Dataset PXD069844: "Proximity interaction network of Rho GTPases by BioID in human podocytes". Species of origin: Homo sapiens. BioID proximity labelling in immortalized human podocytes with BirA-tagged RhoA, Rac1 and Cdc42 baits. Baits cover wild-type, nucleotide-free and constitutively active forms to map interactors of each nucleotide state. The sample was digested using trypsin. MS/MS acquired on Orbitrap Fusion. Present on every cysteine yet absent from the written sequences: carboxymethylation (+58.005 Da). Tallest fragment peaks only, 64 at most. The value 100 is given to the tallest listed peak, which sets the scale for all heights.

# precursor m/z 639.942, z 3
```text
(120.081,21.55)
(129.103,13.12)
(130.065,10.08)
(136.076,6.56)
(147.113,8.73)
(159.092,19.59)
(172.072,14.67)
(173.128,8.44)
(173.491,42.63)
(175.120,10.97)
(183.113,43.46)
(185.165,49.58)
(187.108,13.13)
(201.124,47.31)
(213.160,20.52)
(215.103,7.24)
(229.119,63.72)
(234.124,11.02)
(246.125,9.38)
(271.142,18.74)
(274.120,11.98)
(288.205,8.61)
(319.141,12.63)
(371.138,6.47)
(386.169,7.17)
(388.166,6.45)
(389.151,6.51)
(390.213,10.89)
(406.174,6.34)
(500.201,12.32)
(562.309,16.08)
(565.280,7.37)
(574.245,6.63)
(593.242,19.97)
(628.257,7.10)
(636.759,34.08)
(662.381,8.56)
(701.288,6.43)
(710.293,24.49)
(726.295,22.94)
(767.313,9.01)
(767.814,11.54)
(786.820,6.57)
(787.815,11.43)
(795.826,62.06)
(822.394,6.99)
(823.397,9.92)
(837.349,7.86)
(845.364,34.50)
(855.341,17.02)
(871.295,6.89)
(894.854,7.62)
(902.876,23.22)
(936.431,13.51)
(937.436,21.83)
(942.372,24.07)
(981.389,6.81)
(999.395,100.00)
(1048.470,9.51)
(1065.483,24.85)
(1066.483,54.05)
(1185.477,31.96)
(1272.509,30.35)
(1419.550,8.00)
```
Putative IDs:
  LDVGNFSWGSECCTRK (confidence 99%)
Mods: only the fixed ones | Calculated monoisotopic mass: 1916.8033 Da | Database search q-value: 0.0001 | Species: Homo sapiens | Neutral mass: 1916.804 Da | Order not fixed by the main ion series: C13-R15
Matched peaks:
```text
(120.081,21.55) <imm. F>
(129.103,13.12) <y1-H2O>
(130.065,10.08) <n/a>
(136.076,6.56) <n/a>
(147.113,8.73) <y1>
(159.092,19.59) <imm. W>
(172.072,14.67) <int. GN>
(173.128,8.44) <n/a>
(173.491,42.63) <n/a>
(175.120,10.97) <n/a>
(183.113,43.46) <n/a>
(185.165,49.58) <n/a>
(187.108,13.13) <int. DV-CO>
(201.124,47.31) <a2>
(213.160,20.52) <n/a>
(215.103,7.24) <int. DV>
(229.119,63.72) <b2>
(234.124,11.02) <n/a>
(246.125,9.38) <int. SW-CO>
(271.142,18.74) <int. VGN>
(274.120,11.98) <int. SW>
(288.205,8.61) <n/a>
(319.141,12.63) <int. GNF>
(371.138,6.47) <n/a>
(386.169,7.17) <int. DVGN>
(388.166,6.45) <n/a>
(389.151,6.51) <n/a>
(390.213,10.89) <n/a>
(406.174,6.34) <int. GNFS>
(500.201,12.32) <y8^2>
(562.309,16.08) <n/a>
(565.280,7.37) <y4>
(574.245,6.63) <n/a>
(593.242,19.97) <y9^2>
(628.257,7.10) <n/a>
(636.759,34.08) <y10^2>
(662.381,8.56) <n/a>
(701.288,6.43) <y11-H2O^2>
(710.293,24.49) <y11^2>
(726.295,22.94) <y5>
(767.313,9.01) <y12^2>
(767.814,11.54) <y12^2+i>
(786.820,6.57) <y13-H2O^2>
(787.815,11.43) <n/a>
(795.826,62.06) <y13^2>
(822.394,6.99) <n/a>
(823.397,9.92) <n/a>
(837.349,7.86) <n/a>
(845.364,34.50) <y14^2>
(855.341,17.02) <y6>
(871.295,6.89) <n/a>
(894.854,7.62) <n/a>
(902.876,23.22) <y15^2>
(936.431,13.51) <n/a>
(937.436,21.83) <n/a>
(942.372,24.07) <y7>
(981.389,6.81) <y8-H2O>
(999.395,100.00) <y8>
(1048.470,9.51) <n/a>
(1065.483,24.85) <n/a>
(1066.483,54.05) <n/a>
(1185.477,31.96) <y9>
(1272.509,30.35) <y10>
(1419.550,8.00) <n/a>
```
Probably co-isolated: LVENCVCLLR (2+), giving y1 (175.12), b2 (213.16), y2 (288.21), y4 (562.31), y6 (822.39), y7 (936.43), y8 (1065.48)